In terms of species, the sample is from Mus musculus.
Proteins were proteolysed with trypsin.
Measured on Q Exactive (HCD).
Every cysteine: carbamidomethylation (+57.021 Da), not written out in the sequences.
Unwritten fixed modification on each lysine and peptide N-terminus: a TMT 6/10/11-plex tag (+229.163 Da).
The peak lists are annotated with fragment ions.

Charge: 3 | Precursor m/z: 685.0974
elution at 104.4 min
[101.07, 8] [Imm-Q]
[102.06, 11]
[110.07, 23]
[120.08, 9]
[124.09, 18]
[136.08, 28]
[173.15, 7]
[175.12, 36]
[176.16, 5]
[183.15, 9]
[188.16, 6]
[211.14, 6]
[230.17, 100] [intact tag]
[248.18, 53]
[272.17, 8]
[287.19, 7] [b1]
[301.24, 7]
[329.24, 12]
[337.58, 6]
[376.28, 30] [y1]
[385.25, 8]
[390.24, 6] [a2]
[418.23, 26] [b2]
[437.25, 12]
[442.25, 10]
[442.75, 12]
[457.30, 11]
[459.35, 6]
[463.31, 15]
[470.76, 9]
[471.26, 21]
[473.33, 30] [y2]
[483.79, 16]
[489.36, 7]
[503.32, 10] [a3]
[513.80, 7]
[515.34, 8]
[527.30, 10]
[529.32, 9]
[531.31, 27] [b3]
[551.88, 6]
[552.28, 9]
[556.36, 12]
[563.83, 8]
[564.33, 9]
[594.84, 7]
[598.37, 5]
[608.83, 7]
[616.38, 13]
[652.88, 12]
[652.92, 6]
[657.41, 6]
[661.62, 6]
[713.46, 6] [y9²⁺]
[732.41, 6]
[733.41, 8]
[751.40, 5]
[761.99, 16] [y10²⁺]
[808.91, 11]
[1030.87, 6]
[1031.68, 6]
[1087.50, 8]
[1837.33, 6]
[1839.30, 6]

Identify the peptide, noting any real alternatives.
{"GMIPPGTQLVKPK": "high, 99%"}

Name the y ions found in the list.
y1, y2, y9 and y10.

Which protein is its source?
E3 ubiquitin-protein ligase MYCBP2 (Mycbp2, Q7TPH6), residues 2443 to 2455.